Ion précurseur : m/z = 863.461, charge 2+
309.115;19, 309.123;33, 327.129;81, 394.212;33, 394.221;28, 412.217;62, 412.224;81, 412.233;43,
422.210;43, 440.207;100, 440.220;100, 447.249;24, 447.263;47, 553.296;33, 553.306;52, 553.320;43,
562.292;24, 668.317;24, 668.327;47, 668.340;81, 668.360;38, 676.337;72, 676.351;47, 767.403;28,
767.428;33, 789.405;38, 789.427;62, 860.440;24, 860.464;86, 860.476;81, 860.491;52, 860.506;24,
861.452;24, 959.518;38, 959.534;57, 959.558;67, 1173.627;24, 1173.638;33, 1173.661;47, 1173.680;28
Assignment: [Gln->pyro-Glu]-QNTLLDVVAINDSGGVK - 0.99
Mods: cyclisation to pyroglutamate on the N-terminus; Bonds covered: 10 of 16; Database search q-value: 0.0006; Measured neutral mass: 1724.907 Da; Order taken from the database: Q1-T3, S13-K17
Interpreted peaks: y5+ 447.263, y6+ 562.292, y7+ 676.337, y8+ 789.405, y9+ 860.440, y10+ 959.518, y12+ 1173.627, b3+ 327.129, b4+ 440.220, b5+ 553.296, b6+ 668.327, b7+ 767.403, b3-H2O+ 309.123, b4-H2O+ 422.210, a4+ 412.224

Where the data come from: Species of origin: Chlamydomonas reinhardtii. Proteolysis: trypsin. Data were collected on TripleTOF 5600.